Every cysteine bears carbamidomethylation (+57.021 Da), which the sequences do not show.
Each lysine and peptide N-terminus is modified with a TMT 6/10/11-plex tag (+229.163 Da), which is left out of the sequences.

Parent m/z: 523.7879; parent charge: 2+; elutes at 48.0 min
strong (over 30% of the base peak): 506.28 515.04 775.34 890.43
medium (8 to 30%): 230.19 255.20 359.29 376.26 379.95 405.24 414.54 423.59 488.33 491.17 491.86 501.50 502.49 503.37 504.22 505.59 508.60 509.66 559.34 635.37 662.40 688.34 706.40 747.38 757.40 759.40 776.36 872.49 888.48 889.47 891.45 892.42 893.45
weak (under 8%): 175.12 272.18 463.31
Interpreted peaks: y1+ (175.12); y2+ (272.18); y5+ (559.34); y6+ (688.34); b1+ (359.29); b2+ (488.33); b4+ (662.40); b5+ (775.34); b6+ (872.49); y2-NH3+ (255.20); b5-H2O+ (757.40); p-H2O++ (515.04); b5+ isotope (776.36)
Candidate: EESSIPR, medium, 80%

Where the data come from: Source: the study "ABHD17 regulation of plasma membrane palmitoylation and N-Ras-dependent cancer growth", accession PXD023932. The sample analysed here came from Homo sapiens. Experimental condition: strain: OCI-AML3; material: cells. Protein cleavage by trypsin. Fragmentation = CID. Fragments were measured at unit resolution, so match them within 0.5 m/z.